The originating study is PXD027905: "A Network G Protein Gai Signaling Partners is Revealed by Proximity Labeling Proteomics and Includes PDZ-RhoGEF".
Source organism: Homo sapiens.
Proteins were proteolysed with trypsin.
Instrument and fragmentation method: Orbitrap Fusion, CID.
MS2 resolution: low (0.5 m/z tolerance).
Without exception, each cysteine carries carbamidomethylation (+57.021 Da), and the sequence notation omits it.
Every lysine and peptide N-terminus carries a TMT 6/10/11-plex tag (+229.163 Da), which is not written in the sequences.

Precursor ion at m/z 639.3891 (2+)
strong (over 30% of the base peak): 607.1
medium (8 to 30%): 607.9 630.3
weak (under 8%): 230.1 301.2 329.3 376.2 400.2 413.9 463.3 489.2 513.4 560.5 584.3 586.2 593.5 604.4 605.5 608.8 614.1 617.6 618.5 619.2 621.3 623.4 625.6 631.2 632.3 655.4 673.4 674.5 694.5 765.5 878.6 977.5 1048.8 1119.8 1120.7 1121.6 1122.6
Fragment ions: 301.2: b1 | 376.2: y1 | 400.2: b2 | 463.3: y2 | 513.4: b3 | 584.3: b4 | 605.5: y3-H2O | 623.4: y3 | 630.3: p-H2O++ | 655.4: b5 | 694.5: y4 | 765.5: y5 | 878.6: y6
Top hit: AVLAACSK (0.99)
PTMs: only the fixed ones; Elemental formula: C50[13C]8H102N12[15N]2O15S; Monoisotopic mass: 1276.7579 Da; Mass error: +4.5 ppm; Bonds covered: 7 of 7; Protein: Zinc finger protein 131 (ZNF131, P52739); Residues: 50-57; Protein's organism: Homo sapiens; Order not shown by the fragments: none